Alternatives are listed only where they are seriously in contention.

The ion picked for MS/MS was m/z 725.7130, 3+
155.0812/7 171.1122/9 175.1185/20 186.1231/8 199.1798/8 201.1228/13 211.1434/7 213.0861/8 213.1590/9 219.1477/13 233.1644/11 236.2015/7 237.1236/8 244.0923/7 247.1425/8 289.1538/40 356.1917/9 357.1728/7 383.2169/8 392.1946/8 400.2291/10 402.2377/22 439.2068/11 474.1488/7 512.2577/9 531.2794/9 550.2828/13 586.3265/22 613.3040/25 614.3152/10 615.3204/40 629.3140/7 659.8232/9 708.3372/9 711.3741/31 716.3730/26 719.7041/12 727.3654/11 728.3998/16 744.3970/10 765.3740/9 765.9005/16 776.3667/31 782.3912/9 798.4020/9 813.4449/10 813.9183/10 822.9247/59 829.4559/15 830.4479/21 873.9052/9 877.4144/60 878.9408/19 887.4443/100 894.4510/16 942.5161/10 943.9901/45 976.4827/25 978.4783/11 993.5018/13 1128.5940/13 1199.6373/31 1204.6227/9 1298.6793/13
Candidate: (fo)-IFLENVIRDAVTYTEHAR
Assignment confidence: moderate, 75%
Assignments: 887.44 y(15)++, 877.41 y(7), 822.92 y(14)++, 943.99 y(16)++, 289.15 b(2), 1199.64 b(10), 776.37 y(6), 716.37 y(12)++, 613.30 y(5), 976.48 y(8), 402.24 b(3), 175.12 y(1), 765.90 y(13)++, 1128.59 b(9), 201.12 int VT, 719.70 precursor-H2O+++, 439.21 y(7)++, 727.37 b(6)-NH3, 813.92 y(14)-H2O++, 744.40 b(6), 512.26 y(4), 531.28 b(4), 171.11 int AV, 659.82 y(11)++, 213.16 int VI, 383.22 y(3), 244.09 int EN

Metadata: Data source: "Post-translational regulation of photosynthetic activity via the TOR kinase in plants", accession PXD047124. Sampled organism(s): Nicotiana benthamiana. The sample: material: leaf; treatment: vehicle (DMSO). The protease used was trypsin. Which instrument and fragmentation? Q Exactive and HCD.